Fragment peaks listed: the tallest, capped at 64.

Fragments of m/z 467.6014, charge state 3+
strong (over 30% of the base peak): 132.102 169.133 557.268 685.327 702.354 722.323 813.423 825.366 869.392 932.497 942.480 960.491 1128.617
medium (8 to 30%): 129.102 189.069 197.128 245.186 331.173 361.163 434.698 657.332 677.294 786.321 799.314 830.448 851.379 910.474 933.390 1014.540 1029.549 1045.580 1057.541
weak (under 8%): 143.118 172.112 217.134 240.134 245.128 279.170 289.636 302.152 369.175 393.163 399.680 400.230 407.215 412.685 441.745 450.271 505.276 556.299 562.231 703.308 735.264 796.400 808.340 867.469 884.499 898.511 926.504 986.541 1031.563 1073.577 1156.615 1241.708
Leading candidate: RSSPEQKFPVLL
Reliability: confident, 99%
Intensity explained: 36% | Bond coverage: 8 of 11 | Neutral mass: 1399.782 Da
Peak labels:
b8: 960.491
b8-H2O: 942.480
b6: 685.327
y1: 132.102
b7: 813.423
a10: 1128.617
a8: 932.497
b5: 557.268
y2: 245.186
b9: 1057.541
b3: 331.173
a9: 1029.549
a6: 657.332
b10: 1156.615
b7-NH3: 796.400
b7++: 407.215

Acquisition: The sample is from Caenorhabditis elegans. The study asks whether the disordered C-terminal domain of the synaptonemal complex protein SYP-4 carries phosphorylation sites that regulate meiotic crossovers in C. elegans. HA-tagged SYP-4 was immunoprecipitated from meiotic nuclei of synchronised young adults (three biological replicates; two trypsin-digested, one chymotrypsin-digested) and analysed for phosphosites. There are no treatment or genotype comparisons. The sample: strain: syp-4::ha(ie29); gfp::cosa-1(meIs8); genotype: HA-tagged SYP-4, GFP-tagged COSA-1; material: meiotic nuclei from germline; time: young adult (48 hours after L1); medium: peptone-enriched nematode growth medium with E. coli OP50; treatment: bait: anti-HA antibody (SYP-4::HA); extract: anti-HA immunoprecipitation, in-gel digestion. Digestion protease: chymotrypsin.